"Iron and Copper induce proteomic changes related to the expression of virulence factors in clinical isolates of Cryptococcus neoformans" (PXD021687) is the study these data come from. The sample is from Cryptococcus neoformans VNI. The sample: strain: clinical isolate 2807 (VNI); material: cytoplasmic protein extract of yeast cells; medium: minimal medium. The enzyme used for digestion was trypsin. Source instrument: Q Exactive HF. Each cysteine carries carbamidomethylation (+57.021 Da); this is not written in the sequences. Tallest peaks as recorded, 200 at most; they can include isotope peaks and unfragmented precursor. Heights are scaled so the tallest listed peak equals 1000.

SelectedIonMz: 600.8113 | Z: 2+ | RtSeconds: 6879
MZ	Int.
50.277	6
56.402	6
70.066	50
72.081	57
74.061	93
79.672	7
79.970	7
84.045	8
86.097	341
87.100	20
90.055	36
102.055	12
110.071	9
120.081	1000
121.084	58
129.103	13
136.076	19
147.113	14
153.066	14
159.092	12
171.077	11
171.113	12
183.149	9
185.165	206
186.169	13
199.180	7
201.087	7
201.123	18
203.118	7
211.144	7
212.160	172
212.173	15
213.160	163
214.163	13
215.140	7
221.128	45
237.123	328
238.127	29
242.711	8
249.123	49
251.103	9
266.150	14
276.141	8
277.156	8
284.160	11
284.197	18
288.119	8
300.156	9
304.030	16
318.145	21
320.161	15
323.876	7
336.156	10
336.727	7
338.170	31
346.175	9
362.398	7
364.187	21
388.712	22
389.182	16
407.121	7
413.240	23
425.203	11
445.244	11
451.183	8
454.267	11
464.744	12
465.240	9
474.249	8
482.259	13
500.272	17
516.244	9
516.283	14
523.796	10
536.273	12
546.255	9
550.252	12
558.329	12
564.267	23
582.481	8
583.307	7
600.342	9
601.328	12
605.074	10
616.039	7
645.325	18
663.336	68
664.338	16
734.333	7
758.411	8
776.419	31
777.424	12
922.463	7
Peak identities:
90.06	y1
237.12	y2
338.17	y3
425.20	y4
213.16	b2
284.20	b3
413.24	b4
500.27	b5
663.34	b6
776.42	b7
320.16	y3-H2O
482.26	b5-H2O
645.33	b6-H2O
758.41	b7-H2O
185.17	a2
171.11	internal VA
201.09	internal AE
201.12	internal LS
221.13	internal TF-CO
249.12	internal TF
251.10	internal SY
277.16	internal YL
288.12	internal AES
300.16	internal VAE
318.15	internal STF-H2O
336.16	internal STF
346.18	internal SYL-H2O
364.19	internal SYL
451.18	internal AESY
72.08	immonium V
74.06	immonium T
84.05	immonium E-H2O
86.10	immonium L/I
102.06	immonium E
120.08	immonium F
136.08	immonium Y
87.10	immonium L/I isotope
121.08	immonium F isotope
186.17	a2 isotope
214.16	b2 isotope
238.13	y2 isotope
664.34	b6 isotope
777.42	b7 isotope
Assignment: IVAESYLSTFA
Probability correct: 0.99
Molecular formula: C56H85N11O18
Explained intensity: 80%
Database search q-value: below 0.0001
Protein match: Actin-related protein 2/3 complex subunit 4 (CNAG_01147, J9VL82)
Protein positions: 159-169
Taxon: Cryptococcus neoformans